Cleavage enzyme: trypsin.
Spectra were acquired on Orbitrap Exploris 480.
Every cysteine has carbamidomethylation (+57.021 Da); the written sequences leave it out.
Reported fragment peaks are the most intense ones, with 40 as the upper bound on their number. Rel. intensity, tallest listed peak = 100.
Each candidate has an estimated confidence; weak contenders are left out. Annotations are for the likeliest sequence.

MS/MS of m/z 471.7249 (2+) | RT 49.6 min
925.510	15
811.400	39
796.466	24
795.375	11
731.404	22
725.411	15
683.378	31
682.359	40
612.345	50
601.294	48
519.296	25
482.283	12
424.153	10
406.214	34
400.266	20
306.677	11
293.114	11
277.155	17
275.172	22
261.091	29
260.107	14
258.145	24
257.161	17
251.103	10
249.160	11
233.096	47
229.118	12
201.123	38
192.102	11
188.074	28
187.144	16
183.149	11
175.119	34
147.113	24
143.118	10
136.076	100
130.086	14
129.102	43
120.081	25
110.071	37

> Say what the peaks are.
129.102 y1-H2O | 130.086 y1-NH3 | 136.076 imm(Y) | 147.113 y1 | 233.096 a2 | 249.160 internal YL-CO | 257.161 y2-H2O | 258.145 y2-NH3 | 260.107 internal MQ | 261.091 b2 | 275.172 y2 | 277.155 internal YL | 293.114 internal EY | 406.214 y3 | 424.153 b3 | 519.296 y4 | 682.359 y5 | 811.400 y6

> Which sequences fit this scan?
* MEYLMQK | 99%

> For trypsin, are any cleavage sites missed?
Zero missed sites.

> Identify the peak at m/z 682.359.
The ion at m/z 682.359 is y5, corresponding to the last 5 residues (YLMQK), charge 1+.

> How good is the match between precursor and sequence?
Error in ppm: +0.2 (calculated m/z 471.7248).